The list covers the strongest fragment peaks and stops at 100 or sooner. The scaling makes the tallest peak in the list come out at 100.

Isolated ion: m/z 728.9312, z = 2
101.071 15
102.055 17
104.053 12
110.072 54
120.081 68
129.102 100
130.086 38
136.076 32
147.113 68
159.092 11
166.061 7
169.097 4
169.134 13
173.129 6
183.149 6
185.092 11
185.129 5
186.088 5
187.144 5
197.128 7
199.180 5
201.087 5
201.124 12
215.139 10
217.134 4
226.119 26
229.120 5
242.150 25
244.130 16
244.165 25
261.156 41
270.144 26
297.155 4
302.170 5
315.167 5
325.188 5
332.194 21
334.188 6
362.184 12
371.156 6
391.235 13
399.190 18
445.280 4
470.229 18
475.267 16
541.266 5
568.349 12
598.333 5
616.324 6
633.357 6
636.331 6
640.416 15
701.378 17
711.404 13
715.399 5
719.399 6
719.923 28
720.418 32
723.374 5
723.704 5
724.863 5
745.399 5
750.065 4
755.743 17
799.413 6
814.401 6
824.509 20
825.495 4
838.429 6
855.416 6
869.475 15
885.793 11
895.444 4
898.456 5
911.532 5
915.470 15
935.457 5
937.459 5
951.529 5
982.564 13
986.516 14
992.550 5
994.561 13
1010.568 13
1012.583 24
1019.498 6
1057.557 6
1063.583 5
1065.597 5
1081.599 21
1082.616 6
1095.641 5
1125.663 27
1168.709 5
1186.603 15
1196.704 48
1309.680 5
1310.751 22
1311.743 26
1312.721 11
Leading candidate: EALQRIISTLANK - firm
Elemental formula: C63H113N19O20
Calculated mass: 1455.8409 Da
Mass error: +4.7 ppm
Matched intensity: 40%
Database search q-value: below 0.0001
Neutral mass: 1455.848 Da
Matched peaks: 101.071 is Q immonium | 102.055 is a1 | 129.102 is y1-H2O | 130.086 is y1-NH3 | 147.113 is y1 | 201.087 is b2 | 244.130 is y2-NH3 | 261.156 is y2 | 302.170 is int IST | 315.167 is y3-NH3 | 332.194 is y3 | 445.280 is y4 | 598.333 is b5 | 616.324 is y6-NH3 | 633.357 is y6 | 719.923 is p-H2O++ | 720.418 is p-NH3++ | 824.509 is b7 | 911.532 is b8 | 994.561 is b9-H2O | 1012.583 is b9 | 1125.663 is b10 | 1168.709 is a11 | 1196.704 is b11 | 1310.751 is b12

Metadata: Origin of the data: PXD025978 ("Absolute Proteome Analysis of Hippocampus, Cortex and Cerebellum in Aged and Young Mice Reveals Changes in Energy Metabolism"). The specimen is from Mus musculus. Recorded for this sample: strain: C57BL/10J; extract: SDS lysate, MED FASP LysC and trypsin digest. Proteins were cut into peptides with trypsin. Spectra were acquired by HCD fragmentation; the instrument was Q Exactive HF.